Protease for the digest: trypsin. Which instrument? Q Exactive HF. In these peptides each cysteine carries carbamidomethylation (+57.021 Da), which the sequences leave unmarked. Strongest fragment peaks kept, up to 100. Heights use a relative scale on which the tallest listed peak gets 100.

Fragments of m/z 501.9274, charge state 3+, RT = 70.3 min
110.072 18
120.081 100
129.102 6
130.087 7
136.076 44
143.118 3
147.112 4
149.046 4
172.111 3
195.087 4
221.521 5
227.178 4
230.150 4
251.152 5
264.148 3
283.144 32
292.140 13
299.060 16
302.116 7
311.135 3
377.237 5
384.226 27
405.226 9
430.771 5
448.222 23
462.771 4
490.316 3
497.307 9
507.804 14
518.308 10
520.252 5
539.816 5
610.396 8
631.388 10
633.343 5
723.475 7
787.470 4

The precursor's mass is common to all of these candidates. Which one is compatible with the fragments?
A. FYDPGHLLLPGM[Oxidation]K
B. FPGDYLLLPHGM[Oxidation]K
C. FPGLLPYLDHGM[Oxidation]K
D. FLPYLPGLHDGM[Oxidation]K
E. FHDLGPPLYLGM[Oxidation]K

The answer is A, FYDPGHLLLPGM[Oxidation]K.

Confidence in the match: 98%
Peak identities:
110.072: imm(H)
120.081: imm(F)
129.102: y1-H2O
130.087: y1-NH3
136.076: imm(Y)
147.112: y1
195.087: int. GH
230.150: y2-CH4SO
251.152: int. HL
283.144: a2
292.140: int. PGH
302.116: int. PGM[Oxidation]
311.135: b2
384.226: y4-CH4SO
405.226: int. PGHL
430.771: y8-CH4SO++
448.222: y4
462.771: y8++
497.307: y5-CH4SO
507.804: y10-CH4SO++
518.308: int. PGHLL
539.816: y10++
631.388: int. PGHLLL
723.475: y7-CH4SO
787.470: y7